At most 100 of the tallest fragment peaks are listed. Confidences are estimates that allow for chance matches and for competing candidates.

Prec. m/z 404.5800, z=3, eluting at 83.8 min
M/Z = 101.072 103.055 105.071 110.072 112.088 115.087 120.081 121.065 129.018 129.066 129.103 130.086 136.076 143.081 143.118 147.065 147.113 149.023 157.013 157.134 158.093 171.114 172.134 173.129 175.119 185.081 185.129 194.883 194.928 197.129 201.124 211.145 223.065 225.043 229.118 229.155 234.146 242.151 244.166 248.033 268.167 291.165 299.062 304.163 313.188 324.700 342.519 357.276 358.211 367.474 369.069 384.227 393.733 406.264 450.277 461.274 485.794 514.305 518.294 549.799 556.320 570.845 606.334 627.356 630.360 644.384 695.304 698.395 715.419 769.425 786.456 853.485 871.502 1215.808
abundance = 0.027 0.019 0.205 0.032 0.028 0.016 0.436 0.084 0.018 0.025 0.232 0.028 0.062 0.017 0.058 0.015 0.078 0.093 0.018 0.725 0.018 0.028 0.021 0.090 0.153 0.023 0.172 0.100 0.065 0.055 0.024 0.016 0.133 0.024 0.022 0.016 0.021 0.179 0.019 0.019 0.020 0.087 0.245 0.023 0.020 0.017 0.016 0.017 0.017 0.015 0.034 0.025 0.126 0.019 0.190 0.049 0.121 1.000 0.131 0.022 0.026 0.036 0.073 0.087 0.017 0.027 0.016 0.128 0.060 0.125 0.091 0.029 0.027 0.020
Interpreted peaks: y1 +R 175.119, y2 +E 304.163, y5 +ALR 644.384, y6 +A 715.419, y6++ 358.211, y7 +A 786.456, y7++ 393.733, y8++ +L 450.277, y9++ +A 485.794, y10++ +G 514.305, y11++ +L 570.845, b2 +AL 185.129, b3 +G 242.151, b4 +A 313.188, y1-NH3 158.093, y4-NH3 556.320, y5-NH3 627.356, y6-NH3 698.395, y7-NH3 769.425, a2 157.134, internal GA-CO 101.072, internal AA-CO 115.087, internal GA 129.066, internal AA 143.081, internal LG-CO 143.118, internal LG 171.114, immonium R-NH3 112.088
Peptide matches:
- ALGALAAALRER | near certain
Chemical formula: C52H94N18O15
Share of listed intensity explained: 55%
Protein: 2'-5'-oligoadenylate synthase 3 (OAS3, Q9Y6K5)
Neutral mass: 1210.718 Da
Order not shown by the fragments: A8-R10

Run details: The biological source of the sample is Homo sapiens. Sample details: material: peripheral blood mononuclear cells; treatment: inflammatory stimulation plus dexamethasone; extract: nuclear proteins; method: Q Exactive LC-MS/MS. Protease for the digest: trypsin. For these spectra the fragmentation method was HCD.